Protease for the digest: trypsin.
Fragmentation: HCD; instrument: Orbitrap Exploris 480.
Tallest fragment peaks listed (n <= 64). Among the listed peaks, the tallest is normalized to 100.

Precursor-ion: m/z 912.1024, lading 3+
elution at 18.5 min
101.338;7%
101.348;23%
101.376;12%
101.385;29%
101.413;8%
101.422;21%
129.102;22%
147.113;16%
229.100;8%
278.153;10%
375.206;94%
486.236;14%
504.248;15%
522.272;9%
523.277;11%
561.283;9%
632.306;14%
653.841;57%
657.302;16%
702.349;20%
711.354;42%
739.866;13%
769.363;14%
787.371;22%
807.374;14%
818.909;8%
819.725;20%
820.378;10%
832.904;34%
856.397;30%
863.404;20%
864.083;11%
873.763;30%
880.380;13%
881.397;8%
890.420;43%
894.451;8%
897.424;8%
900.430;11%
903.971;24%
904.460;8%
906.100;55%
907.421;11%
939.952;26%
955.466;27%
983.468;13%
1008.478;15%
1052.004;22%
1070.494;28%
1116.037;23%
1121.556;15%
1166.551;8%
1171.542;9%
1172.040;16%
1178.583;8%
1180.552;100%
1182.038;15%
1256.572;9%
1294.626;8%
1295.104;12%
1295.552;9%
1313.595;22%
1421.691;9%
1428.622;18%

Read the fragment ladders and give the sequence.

Given a precursor m/z of 912.1024 and a charge of 3+, the neutral mass equals 2733.285 Da.

y ladder as read from the C-terminus, with water plus a proton (19.018) as the base:
y1 147.113: +128.095 = K
y2 278.153: +131.040 = M
y3 375.206: +97.053 = P
y4 504.248: +129.042 = E
y5 632.306: +128.058 = Q
y6 769.363: +137.057 = H
y7 856.397: +87.034 = S
y8 955.466: +99.069 = V
y9 1070.494: +115.028 = D
y10 1256.572: +186.078 = W
y11 1313.595: +57.023 = G
y12 1428.622: +115.027 = D
Last y -> MH+ (whole peptide): 1305.67 = an unread stretch

Beginning at a proton (1.007), read the b ions from the N-terminus:
b? 880.380: +879.373 = an unread stretch
b? 1008.478: +128.098 = K
b? 1121.556: +113.078 = L/I
b? 1178.583: +57.027 = G
b? 1421.691: +243.108 = possibly D + K, or G + W

The complement of y 1428.622 lies 128.09 from b 1178.583: K

Reading, N- to C-terminus: [879.373]KLGKDGWDVSHQEPMK (unresolved stretches are given as masses). L stands for leucine or isoleucine, which have the same mass.

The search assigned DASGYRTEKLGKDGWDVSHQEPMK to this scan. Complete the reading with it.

879.373: DASGYRTE, 879.372 by calculation
Total: 2733.282 Da calculated, 2733.285 Da from the precursor.

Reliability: firm
Marked peaks: 147.113 is y1, 278.153 is y2, 375.206 is y3, 504.248 is y4, 632.306 is y5, 769.363 is y6, 856.397 is y7, 955.466 is y8, 1070.494 is y9, 1256.572 is y10, 1313.595 is y11, 657.302 is y11++, 1428.622 is y12, 807.374 is y14++, 873.763 is y23+++, 880.380 is b8, 1008.478 is b9, 1121.556 is b10, 561.283 is b10++, 1178.583 is b11, 653.841 is b12++, 1421.691 is b13, 711.354 is b13++, 739.866 is b14++, 832.904 is b15++, 890.420 is b16++, 939.952 is b17++, 983.468 is b18++, 1052.004 is b19++, 1116.037 is b20++, 1180.552 is b21++, 129.102 is y1-H2O, 486.236 is y4-H2O, 702.349 is b13-H2O++, 1171.542 is b21-H2O++, 1172.040 is b21-NH3++, 906.100 is parent-H2O+++, 229.100 is internal PM